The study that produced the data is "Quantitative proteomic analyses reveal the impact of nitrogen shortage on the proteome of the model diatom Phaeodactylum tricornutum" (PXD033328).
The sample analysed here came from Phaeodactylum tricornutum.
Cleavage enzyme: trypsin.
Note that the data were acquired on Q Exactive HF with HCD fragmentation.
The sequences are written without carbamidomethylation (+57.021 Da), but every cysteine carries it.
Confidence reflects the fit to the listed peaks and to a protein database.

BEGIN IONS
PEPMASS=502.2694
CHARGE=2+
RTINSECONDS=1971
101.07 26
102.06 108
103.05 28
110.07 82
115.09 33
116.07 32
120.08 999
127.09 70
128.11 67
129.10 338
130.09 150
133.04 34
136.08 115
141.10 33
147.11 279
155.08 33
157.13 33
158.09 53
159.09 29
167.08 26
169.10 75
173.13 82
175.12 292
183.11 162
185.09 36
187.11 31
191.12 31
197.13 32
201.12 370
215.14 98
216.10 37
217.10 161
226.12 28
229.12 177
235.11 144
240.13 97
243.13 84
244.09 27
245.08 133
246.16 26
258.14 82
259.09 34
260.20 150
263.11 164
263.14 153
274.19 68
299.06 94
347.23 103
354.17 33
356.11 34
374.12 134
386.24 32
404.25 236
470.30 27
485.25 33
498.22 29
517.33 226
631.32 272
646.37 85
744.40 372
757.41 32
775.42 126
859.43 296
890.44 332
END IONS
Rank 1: IDEELGSLK
Chance of being right: 0.99
Chemical formula: C43H74N10O17; Theoretical neutral mass: 1002.5233 Da; Matched intensity: 39%; Bonds covered: 8 of 8; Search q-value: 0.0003; Organism: Phaeodactylum tricornutum; Observed mass: 1002.524 Da; Order not shown by the fragments: none
Explained peaks:
- imm(E), 102.06
- y1-H2O, 129.10
- y1-NH3, 130.09
- y1, 147.11
- a2, 201.12
- b2, 229.12
- int LGS-H2O, 240.13
- int LGS, 258.14
- y2, 260.20
- y3, 347.23
- int DEE-H2O, 356.11
- int DEE, 374.12
- y4-H2O, 386.24
- y4, 404.25
- y5, 517.33
- y6, 646.37
- y7-H2O, 757.41
- y7, 775.42
- y8, 890.44